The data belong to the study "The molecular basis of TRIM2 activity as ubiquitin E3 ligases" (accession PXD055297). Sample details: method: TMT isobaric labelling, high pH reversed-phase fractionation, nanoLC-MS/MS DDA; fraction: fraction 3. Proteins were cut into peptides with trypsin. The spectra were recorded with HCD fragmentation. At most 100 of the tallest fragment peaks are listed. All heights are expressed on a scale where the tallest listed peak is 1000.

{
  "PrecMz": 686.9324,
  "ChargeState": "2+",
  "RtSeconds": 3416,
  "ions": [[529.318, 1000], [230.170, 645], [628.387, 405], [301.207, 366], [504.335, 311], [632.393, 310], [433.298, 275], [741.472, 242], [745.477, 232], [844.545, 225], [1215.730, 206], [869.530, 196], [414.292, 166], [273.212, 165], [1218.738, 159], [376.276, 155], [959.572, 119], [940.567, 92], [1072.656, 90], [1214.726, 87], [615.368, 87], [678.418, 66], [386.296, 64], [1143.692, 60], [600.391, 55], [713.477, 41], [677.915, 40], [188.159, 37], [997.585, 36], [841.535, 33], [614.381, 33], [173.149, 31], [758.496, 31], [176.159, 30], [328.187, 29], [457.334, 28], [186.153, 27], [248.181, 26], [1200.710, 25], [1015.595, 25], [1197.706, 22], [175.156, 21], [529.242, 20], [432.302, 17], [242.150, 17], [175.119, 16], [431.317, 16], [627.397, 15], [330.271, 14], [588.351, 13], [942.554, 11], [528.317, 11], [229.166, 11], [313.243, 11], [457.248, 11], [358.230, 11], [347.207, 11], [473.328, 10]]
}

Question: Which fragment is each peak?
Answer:
- 376.276: y1 +K[+229.1629]
- 433.298: y2 +G
- 504.335: y3 +A
- 632.393: y4 +Q
- 745.477: y5 +I
- 844.545: y6 +V
- 959.572: y7 +D
- 1072.656: y8 +L
- 301.207: b1 +[+229.1629]-A
- 414.292: b2 +L
- 529.318: b3 +D
- 628.387: b4 +V
- 741.472: b5 +I
- 869.530: b6 +Q
- 940.567: b7 +A
- 997.585: b8 +G
- 614.381: y4-H2O
- 615.368: y4-NH3
- 942.554: y7-NH3
- 528.317: y8-NH3(2+)
- 273.212: a1
- 386.296: a2
- 600.391: a4
- 713.477: a5
- 841.535: a6
- 678.418: prec-NH3(2+)
- 242.150: int. IQ
- 328.187: int. LDV
- 230.170: cleaved tag

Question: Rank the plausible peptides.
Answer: [+229.1629]-ALDVIQAGK[+229.1629] (0.99)

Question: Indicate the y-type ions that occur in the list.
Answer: y1, y2, y3, y4, y5, y6, y7 and y8.